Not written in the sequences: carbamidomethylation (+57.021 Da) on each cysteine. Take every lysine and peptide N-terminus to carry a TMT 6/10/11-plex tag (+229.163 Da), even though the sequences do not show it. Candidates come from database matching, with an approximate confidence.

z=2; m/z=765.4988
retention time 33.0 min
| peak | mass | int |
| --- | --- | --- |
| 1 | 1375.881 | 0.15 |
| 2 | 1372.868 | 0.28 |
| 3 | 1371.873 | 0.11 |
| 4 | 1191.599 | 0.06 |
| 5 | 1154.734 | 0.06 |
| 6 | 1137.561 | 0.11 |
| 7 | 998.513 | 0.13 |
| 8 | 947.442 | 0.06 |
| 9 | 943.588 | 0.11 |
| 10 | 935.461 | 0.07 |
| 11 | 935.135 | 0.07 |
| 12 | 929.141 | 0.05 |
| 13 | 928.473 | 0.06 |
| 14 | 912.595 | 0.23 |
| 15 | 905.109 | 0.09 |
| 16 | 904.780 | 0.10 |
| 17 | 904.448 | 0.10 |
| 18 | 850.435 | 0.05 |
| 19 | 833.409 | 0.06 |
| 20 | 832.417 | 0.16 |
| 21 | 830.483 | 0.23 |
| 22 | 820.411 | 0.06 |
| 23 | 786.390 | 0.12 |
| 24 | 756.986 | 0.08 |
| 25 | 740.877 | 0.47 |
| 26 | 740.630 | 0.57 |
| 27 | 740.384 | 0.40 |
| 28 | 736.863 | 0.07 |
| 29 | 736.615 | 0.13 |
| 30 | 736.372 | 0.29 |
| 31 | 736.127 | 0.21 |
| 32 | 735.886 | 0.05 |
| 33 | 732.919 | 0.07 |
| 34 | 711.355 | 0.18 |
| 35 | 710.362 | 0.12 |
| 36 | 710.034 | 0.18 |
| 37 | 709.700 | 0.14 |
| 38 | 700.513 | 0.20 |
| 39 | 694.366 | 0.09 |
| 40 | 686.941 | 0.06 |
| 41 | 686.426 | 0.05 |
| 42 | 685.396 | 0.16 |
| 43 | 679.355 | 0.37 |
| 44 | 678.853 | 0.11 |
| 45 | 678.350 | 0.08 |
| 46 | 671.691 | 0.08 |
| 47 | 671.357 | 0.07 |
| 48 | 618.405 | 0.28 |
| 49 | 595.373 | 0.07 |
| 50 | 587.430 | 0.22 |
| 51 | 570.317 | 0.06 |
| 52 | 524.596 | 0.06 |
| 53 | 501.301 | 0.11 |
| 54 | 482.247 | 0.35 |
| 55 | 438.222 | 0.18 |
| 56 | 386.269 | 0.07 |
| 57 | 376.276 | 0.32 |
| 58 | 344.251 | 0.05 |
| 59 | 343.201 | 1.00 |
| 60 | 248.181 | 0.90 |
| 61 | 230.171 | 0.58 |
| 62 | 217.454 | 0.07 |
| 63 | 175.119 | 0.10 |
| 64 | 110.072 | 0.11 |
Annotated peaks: 376.28 y1 +K, 618.41 y3 +LE, 830.48 y5 +PD, 587.43 b1 +K, 700.51 b2 +L, 912.60 b4 +PD, 1154.73 b6 +LE, 756.99 precursor-NH3++, 230.17 tag ion
Sequences that fit:
#1 KLPDLEK, 0.70
Precursor neutral mass: 1528.983 Da

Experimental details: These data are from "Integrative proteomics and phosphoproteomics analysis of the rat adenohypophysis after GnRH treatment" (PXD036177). The sample derives from Rattus norvegicus. Sample details: material: adenohypophysis; multiplexed conditions: negative control and GnRH (gonadorelin) treated. Proteolytic enzyme: trypsin. Measured on Q Exactive HF (HCD).